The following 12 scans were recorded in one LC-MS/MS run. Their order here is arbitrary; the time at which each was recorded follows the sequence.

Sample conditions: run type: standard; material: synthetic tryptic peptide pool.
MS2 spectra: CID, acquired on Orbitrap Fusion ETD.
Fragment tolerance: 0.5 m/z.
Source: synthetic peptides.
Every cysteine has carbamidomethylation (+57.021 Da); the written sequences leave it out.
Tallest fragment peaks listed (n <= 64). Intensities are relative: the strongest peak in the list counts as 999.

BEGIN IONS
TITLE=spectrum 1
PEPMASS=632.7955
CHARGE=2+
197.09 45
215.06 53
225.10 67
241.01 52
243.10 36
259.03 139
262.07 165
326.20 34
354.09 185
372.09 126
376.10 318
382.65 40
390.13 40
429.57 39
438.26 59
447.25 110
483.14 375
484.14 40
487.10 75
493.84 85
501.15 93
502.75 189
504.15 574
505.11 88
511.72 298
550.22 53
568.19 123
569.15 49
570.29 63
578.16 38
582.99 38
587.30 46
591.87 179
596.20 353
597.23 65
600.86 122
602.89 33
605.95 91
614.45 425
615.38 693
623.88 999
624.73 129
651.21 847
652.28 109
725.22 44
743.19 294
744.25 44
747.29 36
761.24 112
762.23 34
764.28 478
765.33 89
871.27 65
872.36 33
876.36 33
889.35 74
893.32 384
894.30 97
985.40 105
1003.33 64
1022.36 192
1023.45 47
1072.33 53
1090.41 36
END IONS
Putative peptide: ELEELM[Oxidation]QNSR
Assignment confidence: 99%
Peak identities: [(215.06, "a(2)"), (225.10, "b(2)-H2O"), (243.10, "b(2)"), (262.07, "y(2)"), (326.20, "y(5)++"), (354.09, "b(3)-H2O"), (372.09, "b(3)"), (376.10, "y(3)"), (382.65, "y(6)++"), (447.25, "y(7)++"), (483.14, "b(4)-H2O"), (487.10, "y(4)-NH3"), (501.15, "b(4)"), (502.75, "y(8)-H2O++"), (504.15, "y(4)"), (505.11, "y(4) 13C"), (511.72, "y(8)++"), (568.19, "y(9)++"), (596.20, "b(5)-H2O"), (623.88, "p-H2O++"), (651.21, "y(5)"), (652.28, "y(5) 13C"), (743.19, "b(6)-H2O"), (747.29, "y(6)-NH3"), (761.24, "b(6)"), (762.23, "b(6) 13C"), (764.28, "y(6)"), (765.33, "y(6) 13C"), (871.27, "b(7)-H2O"), (876.36, "y(7)-NH3"), (889.35, "b(7)"), (893.32, "y(7)"), (894.30, "y(7) 13C"), (985.40, "b(8)-H2O"), (1003.33, "b(8)"), (1022.36, "y(8)"), (1023.45, "y(8) 13C"), (1072.33, "b(9)-H2O"), (1090.41, "b(9)")]
RT (min): 22.1

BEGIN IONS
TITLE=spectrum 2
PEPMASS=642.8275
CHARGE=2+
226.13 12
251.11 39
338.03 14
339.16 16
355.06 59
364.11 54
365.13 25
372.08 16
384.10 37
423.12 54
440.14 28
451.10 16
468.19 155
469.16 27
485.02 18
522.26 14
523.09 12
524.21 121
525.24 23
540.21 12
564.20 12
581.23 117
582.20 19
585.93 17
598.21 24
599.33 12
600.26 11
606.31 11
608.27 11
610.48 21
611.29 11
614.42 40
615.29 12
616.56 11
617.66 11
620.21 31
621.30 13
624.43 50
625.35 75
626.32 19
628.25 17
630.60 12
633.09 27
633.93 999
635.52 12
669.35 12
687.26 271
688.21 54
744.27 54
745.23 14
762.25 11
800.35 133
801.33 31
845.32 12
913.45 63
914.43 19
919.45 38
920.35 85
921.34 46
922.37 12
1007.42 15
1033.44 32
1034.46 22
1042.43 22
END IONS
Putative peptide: QNELLYTFEK
Assignment confidence: 99%
Peak identities: [(355.06, "b(3)-NH3"), (423.12, "y(3)"), (468.19, "b(4)-NH3"), (469.16, "b(4)-NH3 13C"), (524.21, "y(4)"), (525.24, "y(4) 13C"), (581.23, "b(5)-NH3"), (582.20, "b(5)-NH3 13C"), (598.21, "b(5)"), (599.33, "b(5) 13C"), (633.93, "p-H2O++"), (687.26, "y(5)"), (688.21, "y(5) 13C"), (744.27, "b(6)-NH3"), (745.23, "b(6)-NH3 13C"), (800.35, "y(6)"), (801.33, "y(6) 13C"), (913.45, "y(7)"), (914.43, "y(7) 13C"), (1042.43, "y(8)")]
RT (min): 39.4

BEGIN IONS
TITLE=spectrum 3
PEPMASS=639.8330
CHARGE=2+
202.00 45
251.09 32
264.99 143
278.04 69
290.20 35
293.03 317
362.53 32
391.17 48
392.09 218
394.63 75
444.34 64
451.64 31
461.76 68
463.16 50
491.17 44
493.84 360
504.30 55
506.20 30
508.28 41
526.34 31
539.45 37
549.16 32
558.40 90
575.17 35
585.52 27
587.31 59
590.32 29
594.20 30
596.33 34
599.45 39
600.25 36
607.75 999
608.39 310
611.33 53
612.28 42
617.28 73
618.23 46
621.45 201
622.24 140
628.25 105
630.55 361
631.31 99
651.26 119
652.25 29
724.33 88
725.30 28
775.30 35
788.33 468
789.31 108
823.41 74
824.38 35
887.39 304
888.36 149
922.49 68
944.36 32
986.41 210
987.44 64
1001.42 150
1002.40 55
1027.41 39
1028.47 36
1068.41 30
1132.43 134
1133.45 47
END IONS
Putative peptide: YEVVHM[Oxidation]LLMK
Assignment confidence: 99%
Peak identities: [(264.99, "a(2)"), (278.04, "y(2)"), (293.03, "b(2)"), (391.17, "y(3)"), (392.09, "b(3)"), (394.63, "y(6)++"), (463.16, "a(4)"), (491.17, "b(4)"), (493.84, "y(8)++"), (504.30, "y(4)"), (558.40, "y(9)++"), (628.25, "b(5)"), (630.55, "p-H2O++"), (651.26, "y(5)"), (652.25, "y(5) 13C"), (775.30, "b(6)"), (788.33, "y(6)"), (789.31, "y(6) 13C"), (887.39, "y(7)"), (888.36, "b(7)"), (986.41, "y(8)"), (987.44, "y(8) 13C"), (1001.42, "b(8)"), (1002.40, "b(8) 13C"), (1132.43, "b(9)"), (1133.45, "b(9) 13C")]
RT (min): 32.4

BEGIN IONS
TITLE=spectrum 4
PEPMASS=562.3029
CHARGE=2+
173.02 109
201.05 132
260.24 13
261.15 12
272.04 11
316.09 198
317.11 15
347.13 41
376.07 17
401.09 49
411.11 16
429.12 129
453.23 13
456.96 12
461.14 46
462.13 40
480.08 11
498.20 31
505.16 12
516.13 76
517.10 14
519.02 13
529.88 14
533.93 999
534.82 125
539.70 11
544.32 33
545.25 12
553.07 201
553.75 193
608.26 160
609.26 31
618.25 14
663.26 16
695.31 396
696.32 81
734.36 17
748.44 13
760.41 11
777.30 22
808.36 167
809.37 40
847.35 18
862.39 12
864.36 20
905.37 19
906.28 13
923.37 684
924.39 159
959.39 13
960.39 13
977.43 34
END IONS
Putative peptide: SLDLSFNSLK
Assignment confidence: 99%
Peak identities: [(173.02, "a(2)"), (201.05, "b(2)"), (316.09, "b(3)"), (347.13, "y(3)"), (401.09, "a(4)"), (429.12, "b(4)"), (461.14, "y(4)"), (498.20, "b(5)-H2O"), (516.13, "b(5)"), (517.10, "b(5) 13C"), (553.07, "p-H2O++"), (608.26, "y(5)"), (609.26, "y(5) 13C"), (695.31, "y(6)"), (696.32, "y(6) 13C"), (777.30, "b(7)"), (808.36, "y(7)"), (809.37, "y(7) 13C"), (923.37, "y(8)"), (924.39, "y(8) 13C"), (977.43, "b(9)")]
RT (min): 42.2

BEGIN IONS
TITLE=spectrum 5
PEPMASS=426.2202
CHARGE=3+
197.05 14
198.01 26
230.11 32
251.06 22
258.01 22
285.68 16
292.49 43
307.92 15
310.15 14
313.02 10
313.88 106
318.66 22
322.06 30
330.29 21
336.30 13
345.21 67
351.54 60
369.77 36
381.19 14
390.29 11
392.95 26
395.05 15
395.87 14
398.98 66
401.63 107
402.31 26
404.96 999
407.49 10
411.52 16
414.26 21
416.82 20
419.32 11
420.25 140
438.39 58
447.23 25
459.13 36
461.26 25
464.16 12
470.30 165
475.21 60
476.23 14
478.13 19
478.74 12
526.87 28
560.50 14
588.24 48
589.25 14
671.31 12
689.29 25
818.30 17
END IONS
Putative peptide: [Gln->pyro-Glu]-QLIHLTEHM[Oxidation]R
Assignment confidence: 99%
Peak identities: [(313.88, "y(7)+++"), (322.06, "y(2)"), (401.63, "y(6)++"), (420.25, "p-H2O+++"), (447.23, "a(4)"), (459.13, "y(3)"), (470.30, "y(7)++"), (475.21, "b(4)"), (476.23, "b(4) 13C"), (526.87, "y(8)++")]
RT (min): 30.1

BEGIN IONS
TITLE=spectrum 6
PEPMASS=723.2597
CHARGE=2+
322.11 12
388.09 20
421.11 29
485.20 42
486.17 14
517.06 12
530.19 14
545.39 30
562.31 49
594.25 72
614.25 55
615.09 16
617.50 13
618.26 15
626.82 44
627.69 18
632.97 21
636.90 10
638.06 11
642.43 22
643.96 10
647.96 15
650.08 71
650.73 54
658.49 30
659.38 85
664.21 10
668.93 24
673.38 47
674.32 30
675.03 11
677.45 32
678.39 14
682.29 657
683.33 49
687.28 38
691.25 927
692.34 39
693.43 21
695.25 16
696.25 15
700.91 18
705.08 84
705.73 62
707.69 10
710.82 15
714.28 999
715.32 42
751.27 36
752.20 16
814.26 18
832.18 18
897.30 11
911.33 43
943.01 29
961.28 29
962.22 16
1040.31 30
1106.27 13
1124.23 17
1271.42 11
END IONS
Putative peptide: EEM[Oxidation]ECHEYM[Oxidation]R
Assignment confidence: 99%
Peak identities: [(322.11, "y(2)"), (388.09, "b(3)-H2O"), (485.20, "y(3)"), (486.17, "y(3) 13C"), (594.25, "y(8)++"), (614.25, "y(4)"), (615.09, "y(4) 13C"), (714.28, "p-H2O++"), (751.27, "y(5)"), (752.20, "y(5) 13C"), (911.33, "y(6)"), (961.28, "b(7)"), (962.22, "b(7) 13C"), (1040.31, "y(7)"), (1271.42, "b(9)")]
RT (min): 11.1

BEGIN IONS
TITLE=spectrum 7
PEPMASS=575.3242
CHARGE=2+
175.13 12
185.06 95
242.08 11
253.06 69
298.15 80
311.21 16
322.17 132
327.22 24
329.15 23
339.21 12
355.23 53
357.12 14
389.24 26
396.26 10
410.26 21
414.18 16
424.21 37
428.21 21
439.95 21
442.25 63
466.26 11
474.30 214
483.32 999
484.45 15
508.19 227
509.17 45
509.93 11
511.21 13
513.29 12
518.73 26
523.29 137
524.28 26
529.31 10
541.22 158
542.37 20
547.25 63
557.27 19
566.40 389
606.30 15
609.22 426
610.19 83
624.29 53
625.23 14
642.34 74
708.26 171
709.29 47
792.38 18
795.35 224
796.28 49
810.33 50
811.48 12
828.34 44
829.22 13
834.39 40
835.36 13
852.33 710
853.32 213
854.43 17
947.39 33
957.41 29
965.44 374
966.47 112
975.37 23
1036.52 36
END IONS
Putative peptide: LAIGSVTWFR
Assignment confidence: 99%
Peak identities: [(185.06, "b(2)"), (298.15, "b(3)"), (322.17, "y(2)"), (327.22, "a(4)"), (355.23, "b(4)"), (424.21, "b(5)-H2O"), (442.25, "b(5)"), (474.30, "y(8)-H2O++"), (483.32, "y(8)++"), (508.19, "y(3)"), (509.17, "y(3) 13C"), (518.73, "y(9)++"), (523.29, "b(6)-H2O"), (541.22, "b(6)"), (542.37, "b(6) 13C"), (566.40, "p-H2O++"), (609.22, "y(4)"), (610.19, "y(4) 13C"), (624.29, "b(7)-H2O"), (625.23, "b(7)-H2O 13C"), (642.34, "b(7)"), (708.26, "y(5)"), (709.29, "y(5) 13C"), (795.35, "y(6)"), (796.28, "y(6) 13C"), (810.33, "b(8)-H2O"), (811.48, "b(8)-H2O 13C"), (828.34, "b(8)"), (829.22, "b(8) 13C"), (834.39, "y(7)-H2O"), (852.33, "y(7)"), (853.32, "y(7) 13C"), (957.41, "b(9)-H2O"), (965.44, "y(8)"), (966.47, "y(8) 13C"), (975.37, "b(9)"), (1036.52, "y(9)")]
RT (min): 47.4

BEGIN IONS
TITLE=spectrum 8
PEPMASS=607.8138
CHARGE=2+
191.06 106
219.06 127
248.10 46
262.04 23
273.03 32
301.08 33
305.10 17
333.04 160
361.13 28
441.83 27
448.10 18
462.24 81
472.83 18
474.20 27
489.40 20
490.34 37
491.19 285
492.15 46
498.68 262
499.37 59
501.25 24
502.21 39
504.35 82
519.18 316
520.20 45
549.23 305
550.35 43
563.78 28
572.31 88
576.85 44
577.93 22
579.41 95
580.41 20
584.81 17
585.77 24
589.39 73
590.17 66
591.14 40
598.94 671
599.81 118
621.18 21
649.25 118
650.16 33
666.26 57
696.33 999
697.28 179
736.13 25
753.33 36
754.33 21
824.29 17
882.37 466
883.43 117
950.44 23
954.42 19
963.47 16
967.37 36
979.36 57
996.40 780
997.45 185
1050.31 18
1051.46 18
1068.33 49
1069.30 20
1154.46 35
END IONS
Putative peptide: AFNWFSTLTK
Assignment confidence: 99%
Peak identities: [(191.06, "a(2)"), (219.06, "b(2)"), (248.10, "y(2)"), (305.10, "a(3)"), (333.04, "b(3)"), (361.13, "y(3)"), (441.83, "y(7)++"), (462.24, "y(4)"), (491.19, "a(4)"), (498.68, "y(8)++"), (501.25, "b(4)-H2O"), (502.21, "b(4)-NH3"), (519.18, "b(4)"), (520.20, "b(4) 13C"), (549.23, "y(5)"), (550.35, "y(5) 13C"), (572.31, "y(9)++"), (598.94, "p-H2O++"), (649.25, "b(5)-NH3"), (650.16, "b(5)-NH3 13C"), (666.26, "b(5)"), (696.33, "y(6)"), (697.28, "y(6) 13C"), (753.33, "b(6)"), (754.33, "b(6) 13C"), (882.37, "y(7)"), (883.43, "y(7) 13C"), (950.44, "b(8)-NH3"), (967.37, "b(8)"), (979.36, "y(8)-NH3"), (996.40, "y(8)"), (997.45, "y(8) 13C"), (1051.46, "b(9)-NH3"), (1068.33, "b(9)"), (1069.30, "b(9) 13C")]
RT (min): 46.9

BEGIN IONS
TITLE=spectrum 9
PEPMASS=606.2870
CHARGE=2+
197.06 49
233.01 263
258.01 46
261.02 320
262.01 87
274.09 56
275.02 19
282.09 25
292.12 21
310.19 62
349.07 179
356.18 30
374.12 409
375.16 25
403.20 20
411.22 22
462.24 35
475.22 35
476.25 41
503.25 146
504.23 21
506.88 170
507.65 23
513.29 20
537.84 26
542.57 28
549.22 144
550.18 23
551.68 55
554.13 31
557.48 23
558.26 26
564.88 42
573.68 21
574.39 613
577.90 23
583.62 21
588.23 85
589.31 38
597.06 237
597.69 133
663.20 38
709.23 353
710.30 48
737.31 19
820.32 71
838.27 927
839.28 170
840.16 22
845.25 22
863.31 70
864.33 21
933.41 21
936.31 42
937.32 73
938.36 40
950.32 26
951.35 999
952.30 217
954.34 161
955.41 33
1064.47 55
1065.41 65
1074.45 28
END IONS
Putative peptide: M[Oxidation]LLECSLSDK
Assignment confidence: 99%
Peak identities: [(233.01, "a(2)"), (261.02, "b(2)"), (262.01, "y(2)"), (349.07, "y(3)"), (356.18, "b(3)-H2O"), (374.12, "b(3)"), (375.16, "b(3) 13C"), (462.24, "y(4)"), (475.22, "a(4)"), (503.25, "b(4)"), (504.23, "b(4) 13C"), (549.22, "y(5)"), (550.18, "y(5) 13C"), (597.06, "p-H2O++"), (663.20, "b(5)"), (709.23, "y(6)"), (710.30, "y(6) 13C"), (820.32, "y(7)-H2O"), (838.27, "y(7)"), (839.28, "y(7) 13C"), (845.25, "b(7)-H2O"), (863.31, "b(7)"), (864.33, "b(7) 13C"), (950.32, "b(8)"), (951.35, "y(8)"), (952.30, "y(8) 13C"), (1064.47, "y(9)"), (1065.41, "b(9)")]
RT (min): 28.8

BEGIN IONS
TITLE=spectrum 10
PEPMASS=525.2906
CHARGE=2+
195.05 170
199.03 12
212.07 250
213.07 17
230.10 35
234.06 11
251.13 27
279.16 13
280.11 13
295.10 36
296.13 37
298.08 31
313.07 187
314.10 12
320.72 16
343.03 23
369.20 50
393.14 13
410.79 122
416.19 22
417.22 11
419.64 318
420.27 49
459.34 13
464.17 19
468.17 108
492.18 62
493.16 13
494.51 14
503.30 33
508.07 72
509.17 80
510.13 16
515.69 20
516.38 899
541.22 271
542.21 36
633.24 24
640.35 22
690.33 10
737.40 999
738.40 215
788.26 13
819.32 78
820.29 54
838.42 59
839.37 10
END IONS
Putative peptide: NPTPVPTPAR
Assignment confidence: 99%
Peak identities: [(195.05, "b(2)-NH3"), (212.07, "b(2)"), (295.10, "b(3)-H2O"), (296.13, "b(3)-NH3"), (313.07, "b(3)"), (343.03, "y(3)"), (369.20, "y(7)++"), (410.79, "y(8)-H2O++"), (419.64, "y(8)++"), (468.17, "y(9)++"), (492.18, "b(5)-NH3"), (493.16, "b(5)-NH3 13C"), (509.17, "b(5)"), (510.13, "b(5) 13C"), (516.38, "p-H2O++"), (541.22, "y(5)"), (542.21, "y(5) 13C"), (640.35, "y(6)"), (737.40, "y(7)"), (738.40, "y(7) 13C"), (838.42, "y(8)"), (839.37, "y(8) 13C")]
RT (min): 20.8

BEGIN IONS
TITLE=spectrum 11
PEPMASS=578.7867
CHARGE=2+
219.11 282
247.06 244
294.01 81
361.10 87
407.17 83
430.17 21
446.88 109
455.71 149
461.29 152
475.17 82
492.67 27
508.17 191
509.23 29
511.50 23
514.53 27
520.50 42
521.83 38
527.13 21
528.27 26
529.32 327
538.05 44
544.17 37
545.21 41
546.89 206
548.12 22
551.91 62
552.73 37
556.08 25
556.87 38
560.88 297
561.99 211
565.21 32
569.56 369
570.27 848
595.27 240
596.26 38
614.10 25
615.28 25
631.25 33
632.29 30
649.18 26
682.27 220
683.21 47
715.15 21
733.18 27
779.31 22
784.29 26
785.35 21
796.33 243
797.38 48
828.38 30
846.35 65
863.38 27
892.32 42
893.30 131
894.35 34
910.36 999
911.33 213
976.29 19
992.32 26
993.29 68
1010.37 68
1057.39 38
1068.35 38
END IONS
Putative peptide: VFNNSSTLM[Oxidation]K
Assignment confidence: 99%
Peak identities: [(219.11, "a(2)"), (247.06, "b(2)"), (294.01, "y(2)"), (361.10, "b(3)"), (407.17, "y(3)"), (446.88, "y(8)-H2O++"), (455.71, "y(8)++"), (475.17, "b(4)"), (508.17, "y(4)"), (509.23, "y(4) 13C"), (529.32, "y(9)++"), (544.17, "b(5)-H2O"), (545.21, "b(5)-NH3"), (569.56, "p-H2O++"), (595.27, "y(5)"), (596.26, "y(5) 13C"), (631.25, "b(6)-H2O"), (649.18, "b(6)"), (682.27, "y(6)"), (683.21, "y(6) 13C"), (733.18, "b(7)-NH3"), (779.31, "y(7)-NH3"), (796.33, "y(7)"), (797.38, "y(7) 13C"), (846.35, "b(8)-NH3"), (863.38, "b(8)"), (892.32, "y(8)-H2O"), (893.30, "y(8)-NH3"), (894.35, "y(8)-NH3 13C"), (910.36, "y(8)"), (911.33, "y(8) 13C"), (992.32, "b(9)-H2O"), (993.29, "b(9)-NH3"), (1010.37, "b(9)"), (1057.39, "y(9)")]
RT (min): 19.9

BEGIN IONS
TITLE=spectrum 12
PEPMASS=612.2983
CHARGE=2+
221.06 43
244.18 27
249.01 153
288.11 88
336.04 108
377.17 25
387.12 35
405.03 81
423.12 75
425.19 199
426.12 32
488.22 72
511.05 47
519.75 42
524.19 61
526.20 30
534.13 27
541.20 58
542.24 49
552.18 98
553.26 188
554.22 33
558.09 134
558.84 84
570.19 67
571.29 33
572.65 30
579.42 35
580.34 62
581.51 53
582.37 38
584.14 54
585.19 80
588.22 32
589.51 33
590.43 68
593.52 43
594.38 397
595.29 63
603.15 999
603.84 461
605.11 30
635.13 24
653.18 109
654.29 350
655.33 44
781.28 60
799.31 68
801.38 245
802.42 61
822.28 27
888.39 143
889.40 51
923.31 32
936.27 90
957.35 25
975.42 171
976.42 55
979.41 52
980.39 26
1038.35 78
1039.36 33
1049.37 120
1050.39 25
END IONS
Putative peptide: [Gln->pyro-Glu]-QHSSFTQHLR
Assignment confidence: 99%
Peak identities: [(221.06, "a(2)"), (249.01, "b(2)"), (288.11, "y(2)"), (336.04, "b(3)"), (405.03, "b(4)-H2O"), (423.12, "b(4)"), (425.19, "y(3)"), (426.12, "y(3) 13C"), (488.22, "y(8)++"), (552.18, "b(5)-H2O"), (553.26, "y(4)"), (554.22, "y(4) 13C"), (570.19, "b(5)"), (571.29, "b(5) 13C"), (603.15, "p-H2O++"), (653.18, "b(6)-H2O"), (654.29, "y(5)"), (655.33, "y(5) 13C"), (781.28, "b(7)-H2O"), (799.31, "b(7)"), (801.38, "y(6)"), (802.42, "y(6) 13C"), (888.39, "y(7)"), (889.40, "y(7) 13C"), (936.27, "b(8)"), (957.35, "y(8)-H2O"), (975.42, "y(8)"), (976.42, "y(8) 13C"), (1049.37, "b(9)"), (1050.39, "b(9) 13C")]
RT (min): 19.2